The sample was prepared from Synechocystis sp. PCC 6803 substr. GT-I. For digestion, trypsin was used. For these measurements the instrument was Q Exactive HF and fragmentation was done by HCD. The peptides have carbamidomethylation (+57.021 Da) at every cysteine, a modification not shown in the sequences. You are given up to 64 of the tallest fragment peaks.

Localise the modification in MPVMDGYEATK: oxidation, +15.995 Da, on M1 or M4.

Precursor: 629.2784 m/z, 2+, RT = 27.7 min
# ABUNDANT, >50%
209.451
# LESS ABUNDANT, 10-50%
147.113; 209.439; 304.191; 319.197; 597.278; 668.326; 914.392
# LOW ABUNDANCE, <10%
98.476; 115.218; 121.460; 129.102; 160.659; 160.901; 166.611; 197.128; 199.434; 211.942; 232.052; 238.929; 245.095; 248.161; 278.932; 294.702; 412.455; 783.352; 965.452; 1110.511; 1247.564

Fits M1, not M4: b2 at 245.095, y8 at 914.392 and y10 at 1110.511. Result: site M1, M[Oxidation]PVMDGYEATK.

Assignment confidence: 99%
Fragment ions: y1-H2O (129.102); y1 (147.113); b2 (245.095); y2 (248.161); y3 (319.197); precursor-CH4SO 2+ (597.278); y6 (668.326); y7 (783.352); y8 (914.392); y10 (1110.511)